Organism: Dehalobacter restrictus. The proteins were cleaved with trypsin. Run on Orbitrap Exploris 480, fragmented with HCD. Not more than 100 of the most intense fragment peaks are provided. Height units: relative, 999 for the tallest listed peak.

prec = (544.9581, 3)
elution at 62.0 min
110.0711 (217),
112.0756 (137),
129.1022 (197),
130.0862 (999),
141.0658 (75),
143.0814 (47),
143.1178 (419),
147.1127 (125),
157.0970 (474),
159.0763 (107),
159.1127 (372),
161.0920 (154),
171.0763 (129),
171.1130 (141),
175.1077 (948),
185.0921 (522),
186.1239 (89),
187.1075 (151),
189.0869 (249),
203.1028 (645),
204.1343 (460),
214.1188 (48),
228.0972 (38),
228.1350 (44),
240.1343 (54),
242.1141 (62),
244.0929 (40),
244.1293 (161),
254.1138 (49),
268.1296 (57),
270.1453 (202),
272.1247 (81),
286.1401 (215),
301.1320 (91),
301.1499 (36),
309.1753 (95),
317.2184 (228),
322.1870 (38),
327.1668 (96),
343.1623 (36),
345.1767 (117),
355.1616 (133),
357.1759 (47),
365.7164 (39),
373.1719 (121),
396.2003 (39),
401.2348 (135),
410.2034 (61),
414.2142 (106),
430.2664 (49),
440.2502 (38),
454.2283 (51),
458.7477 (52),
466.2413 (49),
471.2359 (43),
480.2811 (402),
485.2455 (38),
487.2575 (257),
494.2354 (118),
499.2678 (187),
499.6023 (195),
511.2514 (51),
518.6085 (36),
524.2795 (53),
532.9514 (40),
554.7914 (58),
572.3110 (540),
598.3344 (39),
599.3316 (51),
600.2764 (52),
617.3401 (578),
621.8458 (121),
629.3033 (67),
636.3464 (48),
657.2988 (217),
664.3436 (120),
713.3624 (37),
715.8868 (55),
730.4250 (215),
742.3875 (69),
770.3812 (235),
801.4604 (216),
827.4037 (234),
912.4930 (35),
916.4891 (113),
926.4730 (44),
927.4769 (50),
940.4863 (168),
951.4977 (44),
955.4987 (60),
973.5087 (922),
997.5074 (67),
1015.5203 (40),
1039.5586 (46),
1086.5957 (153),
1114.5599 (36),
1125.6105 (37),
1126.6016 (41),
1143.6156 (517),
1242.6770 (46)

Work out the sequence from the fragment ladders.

Converting the precursor at m/z 544.9581 (3+) to neutral mass gives 1631.852 Da.

y ions in order from the C-terminus, measured from water plus a proton (19.018):
y1 147.1127: +128.0949 = K
y2 204.1343: +57.0216 = G
y3 317.2184: +113.0841 = L/I
y4 480.2811: +163.0627 = Y
y5 617.3401: +137.0590 = H
y6 730.4250: +113.0849 = L/I
y7 801.4604: +71.0354 = A
y8 916.4891: +115.0287 = D
y9 973.5087: +57.0196 = G
y10 1086.5957: +113.0870 = L/I
y11 1143.6156: +57.0199 = G
y12 1242.6770: +99.0614 = V
Intact peptide (MH+) less the final y ion: 390.18 = a gap, left open

Result: <390.18>VGLGDALHYLGK, incomplete where a mass is shown. Any L could be I.

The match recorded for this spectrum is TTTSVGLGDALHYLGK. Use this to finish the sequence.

The gap of 390.18 is TTTS, calculated 390.175.
Total: 1631.852 Da calculated, 1631.852 Da from the precursor.

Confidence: 0.99
Matched peaks:
| m/z | ion |
|---|---|
| 147.11 | y1 |
| 204.13 | y2 |
| 317.22 | y3 |
| 159.11 | y3^2 |
| 480.28 | y4 |
| 617.34 | y5 |
| 309.18 | y5^2 |
| 730.43 | y6 |
| 365.72 | y6^2 |
| 801.46 | y7 |
| 401.23 | y7^2 |
| 916.49 | y8 |
| 458.75 | y8^2 |
| 973.51 | y9 |
| 487.26 | y9^2 |
| 1086.60 | y10 |
| 1143.62 | y11 |
| 572.31 | y11^2 |
| 1242.68 | y12 |
| 621.85 | y12^2 |
| 715.89 | y14^2 |
| 203.10 | b2 |
| 129.10 | y1-H2O |
| 130.09 | y1-NH3 |
| 186.12 | y2-H2O |
| 187.11 | y2-NH3 |
| 955.50 | y9-H2O |
| 1125.61 | y11-H2O |
| 185.09 | b2-H2O |
| 286.14 | b3-H2O |
| 373.17 | b4-H2O |
| 175.11 | a2 |
| 143.12 | internal GL-CO |
| 157.10 | internal VG |
| 161.09 | internal TS-CO |
| 171.08 | internal TS-H2O |
| 171.11 | internal GL |
| 189.09 | internal TS |
| 228.14 | internal GLG |
| 244.09 | internal GDA |
| 244.13 | internal SVG |
| 301.13 | internal HY |
| 322.19 | internal ALH |
| 343.16 | internal GLGD |
| 345.18 | internal TSVG |
| 357.18 | internal LGDA |
| 414.21 | internal LHY |
| 471.24 | internal HYLG |
| 110.07 | imm. H |